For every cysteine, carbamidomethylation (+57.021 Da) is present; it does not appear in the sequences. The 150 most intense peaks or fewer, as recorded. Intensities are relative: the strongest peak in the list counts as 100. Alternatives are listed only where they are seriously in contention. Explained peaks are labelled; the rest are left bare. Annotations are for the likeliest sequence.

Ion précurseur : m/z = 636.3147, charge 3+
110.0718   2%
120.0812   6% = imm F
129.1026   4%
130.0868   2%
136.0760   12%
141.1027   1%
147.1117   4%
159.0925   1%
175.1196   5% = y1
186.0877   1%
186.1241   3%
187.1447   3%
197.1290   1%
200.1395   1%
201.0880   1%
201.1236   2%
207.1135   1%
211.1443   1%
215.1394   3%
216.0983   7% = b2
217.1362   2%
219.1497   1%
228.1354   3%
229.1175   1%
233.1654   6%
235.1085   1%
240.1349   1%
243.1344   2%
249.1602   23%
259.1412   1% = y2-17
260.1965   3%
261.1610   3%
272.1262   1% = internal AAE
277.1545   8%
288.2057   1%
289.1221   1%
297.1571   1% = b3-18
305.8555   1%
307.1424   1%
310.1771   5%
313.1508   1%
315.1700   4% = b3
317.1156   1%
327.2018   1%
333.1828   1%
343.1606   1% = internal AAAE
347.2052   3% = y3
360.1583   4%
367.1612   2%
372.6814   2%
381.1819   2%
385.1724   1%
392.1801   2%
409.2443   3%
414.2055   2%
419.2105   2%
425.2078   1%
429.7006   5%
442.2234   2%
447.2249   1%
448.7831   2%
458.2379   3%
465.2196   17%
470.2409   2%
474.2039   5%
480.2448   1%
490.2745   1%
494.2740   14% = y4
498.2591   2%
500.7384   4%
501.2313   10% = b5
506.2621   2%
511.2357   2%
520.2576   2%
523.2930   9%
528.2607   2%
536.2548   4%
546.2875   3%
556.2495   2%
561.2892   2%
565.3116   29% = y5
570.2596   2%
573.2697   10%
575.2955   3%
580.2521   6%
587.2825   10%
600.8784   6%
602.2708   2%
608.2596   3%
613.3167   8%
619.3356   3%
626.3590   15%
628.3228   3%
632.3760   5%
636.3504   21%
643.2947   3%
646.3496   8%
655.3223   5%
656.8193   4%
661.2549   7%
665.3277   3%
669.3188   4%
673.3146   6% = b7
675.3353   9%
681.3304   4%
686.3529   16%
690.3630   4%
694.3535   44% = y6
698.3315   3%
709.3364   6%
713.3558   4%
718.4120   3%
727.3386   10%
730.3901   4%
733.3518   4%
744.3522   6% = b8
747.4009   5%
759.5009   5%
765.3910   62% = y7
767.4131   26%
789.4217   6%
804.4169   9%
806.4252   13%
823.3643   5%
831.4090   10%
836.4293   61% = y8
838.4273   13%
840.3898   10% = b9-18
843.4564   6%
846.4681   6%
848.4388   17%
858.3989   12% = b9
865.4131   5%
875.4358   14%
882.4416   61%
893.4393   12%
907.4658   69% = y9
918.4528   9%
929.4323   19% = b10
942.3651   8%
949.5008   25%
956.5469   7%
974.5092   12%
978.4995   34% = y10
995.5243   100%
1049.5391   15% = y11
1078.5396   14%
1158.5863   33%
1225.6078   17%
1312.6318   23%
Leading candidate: TNVGETAANAAAAAEAFATR
Probability correct: 0.99
Modifications: none; Formula: C79H127N25O30; Monoisotopic mass: 1905.9181 Da; Precursor error: +2.2 ppm; Cleavages seen: 15 of 19; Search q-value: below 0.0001; Taxon: Toxoplasma gondii; Observed mass: 1905.922 Da; Order not shown by the fragments: T1-N2, G4-E5, T6-A7, A18-T19
Probable second peptide in the scan: IYLDMLNVYK (2+, m/z 636.34): y1 147.1117, b2 277.1545, y2 310.1771, y3 409.2443, y4 523.2930, y6 767.4131, y7 882.4416, y8 995.5243, y9 1158.5863

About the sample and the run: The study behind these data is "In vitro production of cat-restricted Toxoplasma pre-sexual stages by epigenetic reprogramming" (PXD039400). The study's record names Homo sapiens and Toxoplasma gondii RH. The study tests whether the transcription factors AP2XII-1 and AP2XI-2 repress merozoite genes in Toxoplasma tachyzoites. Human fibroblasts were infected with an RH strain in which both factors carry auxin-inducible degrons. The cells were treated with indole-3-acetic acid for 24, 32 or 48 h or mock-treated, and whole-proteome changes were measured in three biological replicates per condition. Sample conditions: strain: RH AP2XII-1 mAID / AP2XI-2 mAID; material: infected human foreskin fibroblast cells; genotype: AP2XII-1 and AP2XI-2 conditional double knockdown (auxin-inducible degron); treatment: indole-3-acetic acid (AP2 depletion); time: 48 h; medium: DMEM with 10% fetal bovine serum. Digestion protease: trypsin. The experiment used Q Exactive HF as its mass spectrometer.